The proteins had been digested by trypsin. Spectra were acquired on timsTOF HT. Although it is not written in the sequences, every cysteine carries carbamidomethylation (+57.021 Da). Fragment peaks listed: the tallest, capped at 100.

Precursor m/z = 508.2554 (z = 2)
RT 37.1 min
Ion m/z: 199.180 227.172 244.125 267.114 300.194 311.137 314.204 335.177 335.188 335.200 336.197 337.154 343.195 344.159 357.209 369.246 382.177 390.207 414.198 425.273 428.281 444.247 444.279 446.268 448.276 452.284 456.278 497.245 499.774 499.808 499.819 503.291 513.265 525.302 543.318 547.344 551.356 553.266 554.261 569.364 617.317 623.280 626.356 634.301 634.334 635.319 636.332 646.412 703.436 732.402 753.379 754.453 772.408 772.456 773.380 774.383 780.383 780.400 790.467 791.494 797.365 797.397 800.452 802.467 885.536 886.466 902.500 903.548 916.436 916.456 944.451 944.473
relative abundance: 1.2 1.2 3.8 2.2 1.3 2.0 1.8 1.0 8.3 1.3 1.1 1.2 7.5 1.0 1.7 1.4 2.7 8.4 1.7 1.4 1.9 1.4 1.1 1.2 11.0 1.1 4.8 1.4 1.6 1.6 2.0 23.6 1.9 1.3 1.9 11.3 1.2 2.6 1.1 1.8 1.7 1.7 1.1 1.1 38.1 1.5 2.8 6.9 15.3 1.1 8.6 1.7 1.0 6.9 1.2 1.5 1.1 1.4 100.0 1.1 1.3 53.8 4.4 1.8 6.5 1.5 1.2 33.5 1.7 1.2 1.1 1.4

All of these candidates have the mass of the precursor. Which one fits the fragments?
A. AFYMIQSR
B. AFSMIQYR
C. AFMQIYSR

A; AFYMIQSR. The number of matched b and y ions is 6 for A, 2 for B and 2 for C.

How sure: very strong, 98%
Fragment assignments: y3 at 390.207, y4 at 503.291, y5 at 634.334, y6 at 797.397, y7 at 944.473, b3 at 382.177, y5-NH3 at 617.317, y6-NH3 at 780.383
Probable co-eluting peptide: ILSGVVISTK (2+, m/z 508.82): y4 at 448.276, y5 at 547.344, b6 at 569.364, y6 at 646.412, y7 at 703.436, y8 at 790.467, y9 at 903.548